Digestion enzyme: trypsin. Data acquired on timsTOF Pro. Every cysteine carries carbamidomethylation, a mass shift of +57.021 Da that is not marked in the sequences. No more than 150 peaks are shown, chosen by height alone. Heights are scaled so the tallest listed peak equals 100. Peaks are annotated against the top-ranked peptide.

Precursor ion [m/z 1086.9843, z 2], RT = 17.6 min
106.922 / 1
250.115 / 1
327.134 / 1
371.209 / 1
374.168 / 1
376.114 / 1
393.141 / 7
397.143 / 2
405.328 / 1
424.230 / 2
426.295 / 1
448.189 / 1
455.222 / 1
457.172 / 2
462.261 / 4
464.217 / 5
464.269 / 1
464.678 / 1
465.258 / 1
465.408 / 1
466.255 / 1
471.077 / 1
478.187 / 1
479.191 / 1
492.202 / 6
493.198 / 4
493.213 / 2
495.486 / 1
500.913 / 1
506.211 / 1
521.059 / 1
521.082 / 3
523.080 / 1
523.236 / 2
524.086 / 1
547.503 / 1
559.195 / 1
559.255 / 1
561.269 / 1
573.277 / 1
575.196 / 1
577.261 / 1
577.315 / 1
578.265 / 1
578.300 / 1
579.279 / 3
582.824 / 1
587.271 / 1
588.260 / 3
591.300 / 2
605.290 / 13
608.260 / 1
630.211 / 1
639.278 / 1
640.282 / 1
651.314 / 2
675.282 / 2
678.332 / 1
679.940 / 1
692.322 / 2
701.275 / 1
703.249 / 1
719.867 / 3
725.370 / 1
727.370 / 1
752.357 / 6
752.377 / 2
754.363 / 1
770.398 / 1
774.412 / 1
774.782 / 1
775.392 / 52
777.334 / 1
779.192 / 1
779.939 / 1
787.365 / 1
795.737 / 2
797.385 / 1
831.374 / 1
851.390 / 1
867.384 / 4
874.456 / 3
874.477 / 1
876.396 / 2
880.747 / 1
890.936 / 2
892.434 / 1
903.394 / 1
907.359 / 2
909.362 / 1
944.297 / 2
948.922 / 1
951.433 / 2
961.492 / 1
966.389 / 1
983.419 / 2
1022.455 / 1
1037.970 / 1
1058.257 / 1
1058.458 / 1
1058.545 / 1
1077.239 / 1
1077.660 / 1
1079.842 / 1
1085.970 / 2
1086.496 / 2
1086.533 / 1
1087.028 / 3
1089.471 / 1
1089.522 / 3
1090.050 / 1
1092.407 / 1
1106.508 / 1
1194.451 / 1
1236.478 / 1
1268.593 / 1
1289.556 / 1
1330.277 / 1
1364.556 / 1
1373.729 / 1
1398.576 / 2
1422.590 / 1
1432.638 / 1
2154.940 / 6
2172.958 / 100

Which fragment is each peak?
462.261: y4, 591.300: y5, 678.332: y6, 775.392: y7, 874.456: y8, 961.492: y9, 393.141: b3, 492.202: b4, 605.290: b5, 752.357: b6, 867.384: b7, 1398.576: b12, 587.271: y11-H2O++, 1289.556: y12-NH3, 376.114: b3-NH3, 588.260: b5-NH3, 1194.451: b10-H2O, 250.115: a2

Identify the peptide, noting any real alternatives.
YNDVLFDDDDSVPSESVTR (0.99)

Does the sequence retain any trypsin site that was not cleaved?
Zero.

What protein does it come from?
DNA replication fork-blocking protein FOB1 (FOB1, O13329), residues 6 to 24.

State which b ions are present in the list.
b3, b4, b5, b6, b7 and b12.

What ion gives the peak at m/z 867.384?
The ion b7 gives the peak at m/z 867.384; it corresponds to the first 7 residues (YNDVLFD), charge 1+.